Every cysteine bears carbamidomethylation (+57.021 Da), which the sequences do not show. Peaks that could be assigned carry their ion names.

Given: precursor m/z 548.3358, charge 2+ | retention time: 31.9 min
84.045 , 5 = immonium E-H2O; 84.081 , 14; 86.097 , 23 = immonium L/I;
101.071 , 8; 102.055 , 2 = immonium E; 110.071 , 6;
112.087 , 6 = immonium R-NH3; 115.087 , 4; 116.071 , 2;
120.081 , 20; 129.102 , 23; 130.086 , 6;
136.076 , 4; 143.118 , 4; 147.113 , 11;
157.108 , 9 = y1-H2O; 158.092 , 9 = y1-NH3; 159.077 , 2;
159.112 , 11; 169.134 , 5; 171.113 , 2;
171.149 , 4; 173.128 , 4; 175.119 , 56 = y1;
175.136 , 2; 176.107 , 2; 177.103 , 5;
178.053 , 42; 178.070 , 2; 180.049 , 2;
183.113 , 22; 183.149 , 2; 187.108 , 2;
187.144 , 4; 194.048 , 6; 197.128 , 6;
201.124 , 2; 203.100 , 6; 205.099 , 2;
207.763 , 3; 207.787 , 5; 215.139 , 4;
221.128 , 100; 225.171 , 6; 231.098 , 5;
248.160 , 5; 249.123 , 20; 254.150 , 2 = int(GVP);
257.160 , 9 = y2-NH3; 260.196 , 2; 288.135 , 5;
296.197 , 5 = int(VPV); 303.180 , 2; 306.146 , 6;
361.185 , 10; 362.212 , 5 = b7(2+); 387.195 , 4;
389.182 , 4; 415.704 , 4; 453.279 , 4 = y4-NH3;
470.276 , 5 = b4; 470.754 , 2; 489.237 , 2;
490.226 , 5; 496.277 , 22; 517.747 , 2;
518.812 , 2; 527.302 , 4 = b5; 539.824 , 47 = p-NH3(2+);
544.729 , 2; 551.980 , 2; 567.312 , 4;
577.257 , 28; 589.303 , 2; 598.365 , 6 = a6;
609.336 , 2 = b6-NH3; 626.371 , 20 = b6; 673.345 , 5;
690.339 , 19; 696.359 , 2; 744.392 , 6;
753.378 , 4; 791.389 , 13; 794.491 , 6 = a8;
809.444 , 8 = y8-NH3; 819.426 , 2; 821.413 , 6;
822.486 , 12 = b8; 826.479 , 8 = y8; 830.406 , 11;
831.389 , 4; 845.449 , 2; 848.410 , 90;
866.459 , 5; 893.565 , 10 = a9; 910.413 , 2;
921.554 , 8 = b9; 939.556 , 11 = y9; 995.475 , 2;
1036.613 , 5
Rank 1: RLAEGVPVVR 99%
Intensity explained: 30%
Bond coverage: 8 of 9
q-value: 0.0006
Protein: Pyrroline-5-carboxylate reductase (proC, A0A9R0U5X6)
Likely co-fragmented peptide: TFGTLSEGER, 2+, precursor 548.77. Ions: 249.123: b2, 306.146: b3, 361.185: y3, 490.226: y4, 577.257: y5, 690.339: y6, 791.389: y7, 848.410: y8

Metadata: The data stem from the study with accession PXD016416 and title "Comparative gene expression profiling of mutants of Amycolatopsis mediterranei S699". The specimen is from Amycolatopsis mediterranei S699. Sample details: material: cells. The protease here was trypsin. Analysis was carried out on Q Exactive.